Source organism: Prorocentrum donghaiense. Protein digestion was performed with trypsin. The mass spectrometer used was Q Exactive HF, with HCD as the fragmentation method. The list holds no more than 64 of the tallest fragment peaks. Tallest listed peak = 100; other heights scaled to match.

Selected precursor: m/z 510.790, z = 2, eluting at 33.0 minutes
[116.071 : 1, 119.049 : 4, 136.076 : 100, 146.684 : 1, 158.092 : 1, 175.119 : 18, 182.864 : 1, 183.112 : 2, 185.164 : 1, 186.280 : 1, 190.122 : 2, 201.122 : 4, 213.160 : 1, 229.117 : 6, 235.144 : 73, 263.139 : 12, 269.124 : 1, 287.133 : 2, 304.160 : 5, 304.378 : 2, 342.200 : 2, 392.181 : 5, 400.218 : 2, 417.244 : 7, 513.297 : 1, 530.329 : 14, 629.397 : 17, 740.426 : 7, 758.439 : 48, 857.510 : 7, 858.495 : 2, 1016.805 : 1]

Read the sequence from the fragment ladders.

The 2+ precursor at m/z 510.790 corresponds to a neutral mass of 1019.565 Da.

For the y series, read from the C-terminus and start from water plus a proton (19.018):
y1 175.119: +156.101 = R
y2 304.160: +129.041 = E
y3 417.244: +113.084 = L/I
y4 530.329: +113.085 = L/I
y5 629.397: +99.068 = V
y6 758.439: +129.042 = E
y7 857.510: +99.071 = V
Last y -> MH+ (whole peptide): 163.06 = Y

b-ion ladder, read starting at the N-terminus, from a single proton (1.007):
b2 263.139: +262.132 = possibly V + Y
b3 392.181: +129.042 = E

Record: peptide YVEVLLER, matched; mass 1019.565 Da, calculated. Note that the steps do not separate L from I.

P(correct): 99%
Fragment matches: 136.08 immonium Y; 235.14 a2; 758.44 y6; 175.12 y1; 629.40 y5; 530.33 y4; 263.14 b2; 857.51 y7; 417.24 y3; 740.43 y6-H2O; 229.12 VE internal; 304.16 y2; 392.18 b3; 201.12 VE-CO internal; 400.22 y3-NH3; 287.13 y2-NH3; 342.20 EVL internal; 185.16 VL-CO internal; 158.09 y1-NH3; 513.30 y4-NH3; 213.16 VL internal